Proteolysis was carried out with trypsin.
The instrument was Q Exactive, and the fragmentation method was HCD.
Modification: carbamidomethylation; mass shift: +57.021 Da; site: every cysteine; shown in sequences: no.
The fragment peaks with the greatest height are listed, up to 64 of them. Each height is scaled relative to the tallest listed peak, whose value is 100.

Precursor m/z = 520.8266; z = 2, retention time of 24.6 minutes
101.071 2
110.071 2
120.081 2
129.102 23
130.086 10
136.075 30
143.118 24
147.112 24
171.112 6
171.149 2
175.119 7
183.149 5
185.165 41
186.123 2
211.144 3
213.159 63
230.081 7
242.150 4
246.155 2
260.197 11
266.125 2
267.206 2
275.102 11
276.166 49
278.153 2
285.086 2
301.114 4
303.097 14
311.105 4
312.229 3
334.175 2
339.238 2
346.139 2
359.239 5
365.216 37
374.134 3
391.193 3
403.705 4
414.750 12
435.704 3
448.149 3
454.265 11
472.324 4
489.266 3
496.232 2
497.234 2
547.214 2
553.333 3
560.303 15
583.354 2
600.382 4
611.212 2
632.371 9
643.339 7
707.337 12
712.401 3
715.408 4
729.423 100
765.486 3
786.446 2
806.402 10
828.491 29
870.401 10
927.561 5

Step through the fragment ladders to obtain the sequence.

Precursor m/z 520.8266, charge 2+, neutral mass 1039.639 Da.

Beginning at water plus a proton (19.018), read the y ions from the C-terminus:
y1 175.119: +156.101 = R
y2 276.166: +101.047 = T
y3 391.193: +115.027 = D
y5 632.371: +241.178 = a gap that may be K + L/I (this step gives no order)
y6 729.423: +97.052 = P
y7 828.491: +99.068 = V
y8 927.561: +99.070 = V
What is left from the last y ion to MH+: 113.08 = L/I

b series, reading in from the N-terminus, initial value a proton (1.007):
b2 213.159: +212.152 = a gap that may be L/I + V (this step gives no order)
b3 312.229: +99.070 = V
b? 765.486: +453.257 = residues not identified by this step
End of the b ladder to MH+ - H2O: 257.15 = a gap that may be E + K, or R + T (this step gives no order)

These steps get as far as LVVP<241.178>DTR, leaving the gaps open. Mass does not tell L from I, so L stands for either.

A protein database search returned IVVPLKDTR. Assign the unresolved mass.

241.178 = LK (calculated 241.179)
Total: 1039.639 Da calculated, 1039.639 Da from the precursor.

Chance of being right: 99%
Explained peaks: 175.119 -> y1, 183.149 -> PL-CO internal, 185.165 -> a2, 211.144 -> PL internal, 213.159 -> b2, 276.166 -> y2, 312.229 -> b3, 339.238 -> PLK internal, 365.216 -> y6²⁺, 391.193 -> y3, 414.750 -> y7²⁺, 454.265 -> PLKD internal, 632.371 -> y5, 712.401 -> y6-NH3, 729.423 -> y6, 765.486 -> b7, 828.491 -> y7, 927.561 -> y8
Probably mixed in: GKTEQQTADQLLAR/3 at m/z 520.28, with 186.123 -> b2, 246.155 -> y2, 359.239 -> y3, 472.324 -> y4, 600.382 -> y5, 715.408 -> y6, 786.446 -> y7